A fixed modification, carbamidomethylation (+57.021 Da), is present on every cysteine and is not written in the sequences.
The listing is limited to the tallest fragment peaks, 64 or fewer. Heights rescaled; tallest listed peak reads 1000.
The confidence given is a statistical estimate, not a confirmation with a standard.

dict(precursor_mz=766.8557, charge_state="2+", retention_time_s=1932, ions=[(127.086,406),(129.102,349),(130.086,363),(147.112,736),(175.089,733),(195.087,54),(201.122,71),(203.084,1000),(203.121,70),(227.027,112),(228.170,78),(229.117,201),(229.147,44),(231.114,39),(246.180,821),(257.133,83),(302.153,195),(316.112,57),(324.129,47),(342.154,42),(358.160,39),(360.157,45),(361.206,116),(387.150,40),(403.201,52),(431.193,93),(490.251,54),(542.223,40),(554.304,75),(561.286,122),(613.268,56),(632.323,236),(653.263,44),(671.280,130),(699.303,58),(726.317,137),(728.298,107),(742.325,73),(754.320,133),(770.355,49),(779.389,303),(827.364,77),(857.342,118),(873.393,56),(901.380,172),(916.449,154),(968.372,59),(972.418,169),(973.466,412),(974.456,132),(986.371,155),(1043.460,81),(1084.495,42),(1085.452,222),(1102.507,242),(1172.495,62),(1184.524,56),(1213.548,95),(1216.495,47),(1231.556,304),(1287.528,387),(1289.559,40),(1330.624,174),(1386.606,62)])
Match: AMVEEGHFAAEDVK 0.99
Modified residues: none | Elemental formula: C66H101N17O23S | Precursor error: -0.6 ppm | Bond coverage: 12 of 13 | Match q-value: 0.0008 | Residues whose order the peaks leave open: A1-M2
Fragment ions: y1 147.11, y2 246.18, y3 361.21, y4 490.25, y5 561.29, y6 632.32, y7 779.39, y8 916.45, y9 973.47, y10 1102.51, y11 1231.56, y12 1330.62, b2 203.08, b3 302.15, b4 431.19, b7 754.32, b8 901.38, b9 972.42, b10 1043.46, b11 1172.50, b12 1287.53, b13 1386.61, y1-H2O 129.10, y1-NH3 130.09, y2-H2O 228.17, y10-H2O 1084.50, y11-H2O 1213.55, b5-H2O 542.22, a2 175.09, a4 403.20, a7 726.32, a8 873.39, internal GH 195.09, internal VE-CO 201.12, internal MV-CO 203.12, internal VE 229.12, internal MV 231.11, internal EEG 316.11, internal EGH 324.13, internal GHF 342.15, internal VEE 358.16, internal MVE 360.16, internal AAED 387.15

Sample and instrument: Taxonomy: Homo sapiens. Host proteins taking part in repair of hepatitis B virus relaxed circular DNA into cccDNA were sought with an in vitro repair system. Streptavidin beads carrying biotinylated HBV rcDNA, or beads without rcDNA as control, were incubated with HepG2-NTCP-K7 cell extract, and the bound proteins were identified by mass spectrometry. Sample conditions: strain: HepG2-NTCP-K7; material: cell extract; time: 5 min; extract: streptavidin bead pull-down, urea elution. The protease used was trypsin. Data were collected with HCD fragmentation on Orbitrap Exploris 480.